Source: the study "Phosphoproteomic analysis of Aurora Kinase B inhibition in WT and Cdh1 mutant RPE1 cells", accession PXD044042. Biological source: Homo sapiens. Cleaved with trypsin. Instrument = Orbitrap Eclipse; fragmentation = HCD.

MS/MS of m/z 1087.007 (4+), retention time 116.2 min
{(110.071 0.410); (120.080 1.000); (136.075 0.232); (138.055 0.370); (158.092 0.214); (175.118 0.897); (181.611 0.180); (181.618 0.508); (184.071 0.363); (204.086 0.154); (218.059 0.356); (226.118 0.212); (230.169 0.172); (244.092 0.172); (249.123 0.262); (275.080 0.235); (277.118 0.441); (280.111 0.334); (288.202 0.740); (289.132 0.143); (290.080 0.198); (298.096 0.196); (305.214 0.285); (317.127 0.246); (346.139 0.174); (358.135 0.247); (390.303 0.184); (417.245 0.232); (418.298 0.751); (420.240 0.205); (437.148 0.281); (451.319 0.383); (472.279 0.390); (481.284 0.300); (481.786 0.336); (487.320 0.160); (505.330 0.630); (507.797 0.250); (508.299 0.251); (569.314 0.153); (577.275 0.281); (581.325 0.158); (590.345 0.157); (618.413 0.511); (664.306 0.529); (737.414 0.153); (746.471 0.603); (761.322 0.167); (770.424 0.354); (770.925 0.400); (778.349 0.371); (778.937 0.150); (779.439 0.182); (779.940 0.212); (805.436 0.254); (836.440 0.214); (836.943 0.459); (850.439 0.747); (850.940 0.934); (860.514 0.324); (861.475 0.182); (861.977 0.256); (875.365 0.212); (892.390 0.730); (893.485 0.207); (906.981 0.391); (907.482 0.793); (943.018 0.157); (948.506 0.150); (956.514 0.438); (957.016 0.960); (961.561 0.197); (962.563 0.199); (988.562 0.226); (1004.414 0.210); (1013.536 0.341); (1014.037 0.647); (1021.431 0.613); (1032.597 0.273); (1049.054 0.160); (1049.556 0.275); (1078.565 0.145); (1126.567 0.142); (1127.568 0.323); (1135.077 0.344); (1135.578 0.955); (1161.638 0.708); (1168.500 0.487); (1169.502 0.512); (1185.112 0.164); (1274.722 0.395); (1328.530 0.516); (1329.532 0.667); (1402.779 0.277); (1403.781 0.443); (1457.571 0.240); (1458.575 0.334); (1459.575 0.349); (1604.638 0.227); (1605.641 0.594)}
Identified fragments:
m/z 175.118: y1
m/z 288.202: y2
m/z 417.245: y3
m/z 577.275: y4
m/z 664.306: y5
m/z 778.349: y6
m/z 892.390: y7
m/z 1021.431: y8
m/z 1168.500: y9
m/z 1328.530: y10
m/z 1457.571: y11
m/z 1604.638: y12
m/z 418.298: b1
m/z 505.330: b2
m/z 618.413: b3
m/z 746.471: b4
m/z 860.514: b5
m/z 961.561: b6
m/z 1032.597: b7
m/z 1161.638: b8
m/z 1274.722: b9
m/z 1402.779: b10
m/z 770.424: b11(2+)
m/z 850.439: b12(2+)
m/z 906.981: b13(2+)
m/z 956.514: b14(2+)
m/z 1013.536: b15(2+)
m/z 1049.054: b16(2+)
m/z 1135.077: b18(2+)
m/z 158.092: y1-17
m/z 761.322: y6-17
m/z 875.365: y7-17
m/z 1004.414: y8-17
m/z 487.320: b2-18
m/z 1126.567: b18-17(2+)
m/z 390.303: a1
m/z 218.059: int GC[Carbamidomethyl]
m/z 244.092: int EN
m/z 249.123: int FE-28
m/z 275.080: int GC[Carbamidomethyl]G
m/z 277.118: int FE
m/z 290.080: int EC[Carbamidomethyl]
m/z 298.096: int HC[Carbamidomethyl]
m/z 317.127: int VGC[Carbamidomethyl]
m/z 358.135: int ENN
m/z 437.148: int FEC[Carbamidomethyl]
m/z 110.071: imm H
m/z 120.080: imm F
m/z 305.214: tag ion
m/z 770.925: b11(2+) M+1
m/z 850.940: b12(2+) M+1
m/z 907.482: b13(2+) M+1
m/z 957.016: b14(2+) M+1
m/z 962.563: b6 M+1
m/z 1014.037: b15(2+) M+1
m/z 1049.556: b16(2+) M+1
m/z 1169.502: y9 M+1
m/z 1329.532: y10 M+1
m/z 1403.781: b10 M+1
m/z 1458.575: y11 M+1
m/z 1459.575: y11 M+2
Leading candidate: [TMTpro]-LSLQNTAEIQHC[Carbamidomethyl]LVNAGDVGC[Carbamidomethyl]GVFEC[Carbamidomethyl]FENNSC[Carbamidomethyl]EIR - confident
Molecular formula: C175[13C]7H287N51[15N]2O62S4
Matched intensity: 71%
Order not shown by the fragments: G17-D18, V19-V23